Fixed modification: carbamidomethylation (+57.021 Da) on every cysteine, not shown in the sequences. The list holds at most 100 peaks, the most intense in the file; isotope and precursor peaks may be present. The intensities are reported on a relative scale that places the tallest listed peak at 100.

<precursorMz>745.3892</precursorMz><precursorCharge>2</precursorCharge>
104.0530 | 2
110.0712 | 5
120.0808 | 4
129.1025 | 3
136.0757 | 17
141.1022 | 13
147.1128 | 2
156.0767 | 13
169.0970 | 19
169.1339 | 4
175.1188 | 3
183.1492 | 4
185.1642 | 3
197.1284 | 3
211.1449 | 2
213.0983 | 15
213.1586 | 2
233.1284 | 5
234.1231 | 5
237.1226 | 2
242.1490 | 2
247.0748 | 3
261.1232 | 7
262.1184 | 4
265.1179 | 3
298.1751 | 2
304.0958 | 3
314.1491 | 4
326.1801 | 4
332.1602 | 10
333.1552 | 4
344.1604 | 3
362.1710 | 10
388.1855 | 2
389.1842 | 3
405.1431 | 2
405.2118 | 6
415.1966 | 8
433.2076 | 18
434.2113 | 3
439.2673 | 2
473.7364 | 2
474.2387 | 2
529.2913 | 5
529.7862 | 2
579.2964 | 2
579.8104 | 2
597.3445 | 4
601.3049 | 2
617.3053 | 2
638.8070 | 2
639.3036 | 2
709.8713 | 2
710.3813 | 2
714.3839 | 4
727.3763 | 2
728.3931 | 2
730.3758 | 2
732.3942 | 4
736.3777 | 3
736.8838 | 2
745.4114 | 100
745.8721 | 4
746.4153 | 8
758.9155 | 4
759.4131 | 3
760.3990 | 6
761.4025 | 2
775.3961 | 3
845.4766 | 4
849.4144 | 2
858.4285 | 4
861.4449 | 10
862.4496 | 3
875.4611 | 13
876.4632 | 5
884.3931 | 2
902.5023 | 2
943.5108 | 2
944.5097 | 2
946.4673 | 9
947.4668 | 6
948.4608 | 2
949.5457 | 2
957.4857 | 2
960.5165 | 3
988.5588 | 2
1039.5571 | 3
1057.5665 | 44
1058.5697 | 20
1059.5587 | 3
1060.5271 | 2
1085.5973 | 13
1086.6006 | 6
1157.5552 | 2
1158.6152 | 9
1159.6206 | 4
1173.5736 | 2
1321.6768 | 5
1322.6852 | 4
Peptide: APYTPVTYGTLIGH (0.99)
Bonds covered: 11 of 13; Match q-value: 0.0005; Peptide ends: one end was not made by the enzyme; Order not shown by the fragments: Y8-T10
Peak assignments:
* 156.0767 = y1
* 213.0983 = y2
* 326.1801 = y3
* 439.2673 = y4
* 760.3990 = y7
* 861.4449 = y8
* 960.5165 = y9
* 1057.5665 = y10
* 529.2913 = y10 2+
* 1158.6152 = y11
* 579.8104 = y11 2+
* 1321.6768 = y12
* 709.8713 = y13 2+
* 169.0970 = b2
* 332.1602 = b3
* 433.2076 = b4
* 730.3758 = b7
* 1039.5571 = y10-H2O
* 314.1491 = b3-H2O
* 415.1966 = b4-H2O
* 141.1022 = a2
* 405.2118 = a4
* 736.3777 = parent-H2O 2+
* 169.1339 = int(PV-CO)
* 197.1284 = int(PV)
* 233.1284 = int(PY-CO)
* 237.1226 = int(YT-CO)
* 261.1232 = int(PY)
* 265.1179 = int(YT)
* 298.1751 = int(TPV)
* 344.1604 = int(PYT-H2O)
* 362.1710 = int(PYT)
* 110.0712 = immonium H
* 136.0757 = immonium Y
* 434.2113 = b4 iso1
* 736.8838 = parent-H2O 2+ iso1
* 761.4025 = y7 iso1
* 862.4496 = y8 iso1
* 1058.5697 = y10 iso1
* 1159.6206 = y11 iso1
* 1322.6852 = y12 iso1

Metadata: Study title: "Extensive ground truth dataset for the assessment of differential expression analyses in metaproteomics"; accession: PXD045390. A ground-truth metaproteomics dataset built to benchmark statistical methods for differential protein abundance. Six microbes were grown in biological quadruplicate under one or two conditions (temperature, light, medium, or closely related strains) and their peptides were mixed at defined ratios into three background matrices (mouse feces, sterile corn root, gnotobiotic mouse feces), giving 13 mixes of different complexity in quadruplicate; pure cultures were also measured. The proteins had been digested by trypsin. Instrument = Orbitrap Exploris 480; fragmentation = HCD.